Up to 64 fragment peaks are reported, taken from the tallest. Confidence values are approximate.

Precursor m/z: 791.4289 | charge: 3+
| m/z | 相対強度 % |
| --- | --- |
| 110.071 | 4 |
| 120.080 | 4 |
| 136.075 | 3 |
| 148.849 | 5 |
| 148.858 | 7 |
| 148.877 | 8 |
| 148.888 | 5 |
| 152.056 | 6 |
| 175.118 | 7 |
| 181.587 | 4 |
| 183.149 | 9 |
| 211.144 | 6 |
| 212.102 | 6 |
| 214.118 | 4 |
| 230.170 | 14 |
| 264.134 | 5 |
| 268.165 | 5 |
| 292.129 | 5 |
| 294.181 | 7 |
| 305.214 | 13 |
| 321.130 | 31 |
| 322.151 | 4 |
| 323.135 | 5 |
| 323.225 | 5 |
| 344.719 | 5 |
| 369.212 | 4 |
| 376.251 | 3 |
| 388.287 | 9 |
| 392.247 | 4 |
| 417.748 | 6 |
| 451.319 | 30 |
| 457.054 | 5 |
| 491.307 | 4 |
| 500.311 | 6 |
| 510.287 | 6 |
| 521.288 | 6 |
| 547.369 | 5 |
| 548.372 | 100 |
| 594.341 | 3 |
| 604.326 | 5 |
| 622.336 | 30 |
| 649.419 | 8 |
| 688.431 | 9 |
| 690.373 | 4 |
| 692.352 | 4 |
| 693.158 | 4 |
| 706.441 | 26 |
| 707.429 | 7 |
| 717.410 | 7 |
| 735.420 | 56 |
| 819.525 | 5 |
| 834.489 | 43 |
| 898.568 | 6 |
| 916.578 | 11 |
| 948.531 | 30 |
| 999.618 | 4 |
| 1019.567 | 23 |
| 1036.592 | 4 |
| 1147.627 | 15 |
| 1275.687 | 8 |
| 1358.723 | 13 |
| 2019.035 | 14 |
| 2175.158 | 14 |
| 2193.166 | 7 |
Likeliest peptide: (+304.21)-SETLVNAQQT(+79.97)PLGTPK(+304.21)
Reliability: 99%
Modifications: a TMTpro tag on the N-terminus, phosphorylation on T10 and a TMTpro tag on K16
Formula: C88[13C]14H173N22[15N]4O35P
Theoretical neutral mass: 2371.2645 Da
Intensity explained: 69%
Bonds covered: 15 of 15
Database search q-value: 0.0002
From protein: Paralemmin-1 (Palm, Q9Z0P4)
Measured neutral mass: 2371.265 Da
Fragment annotation:
internal PL-CO: 183.149
internal PL: 211.144
internal VN: 214.118
internal PLG: 268.165
tag ion: 305.214
y4-H2O(2+): 344.719
internal PLGT: 369.212
b1: 392.247
y1: 451.319
y7-H3PO4(2+): 500.311
b2: 521.288
y2: 548.372
a3: 594.341
b3-H2O: 604.326
b3: 622.336
y3: 649.419
y4-H2O: 688.431
y4: 706.441
a4: 707.429
b4-H2O: 717.410
b4: 735.420
y5: 819.525
b5: 834.489
y6-H2O: 898.568
y6: 916.578
b6: 948.531
y7-H3PO4: 999.618
b7: 1019.567
b8: 1147.627
b9: 1275.687
b10-H3PO4: 1358.723

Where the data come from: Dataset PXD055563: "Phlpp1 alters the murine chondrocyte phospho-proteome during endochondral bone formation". Organism of origin: Mus musculus. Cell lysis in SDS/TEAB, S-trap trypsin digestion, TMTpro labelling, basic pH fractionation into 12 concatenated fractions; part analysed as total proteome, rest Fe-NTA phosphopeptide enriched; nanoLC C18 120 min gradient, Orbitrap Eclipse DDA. The sample: material: chondrocytes; extract: phosphopeptide enriched (Fe-NTA); fraction: 10. Proteolytic enzyme: trypsin.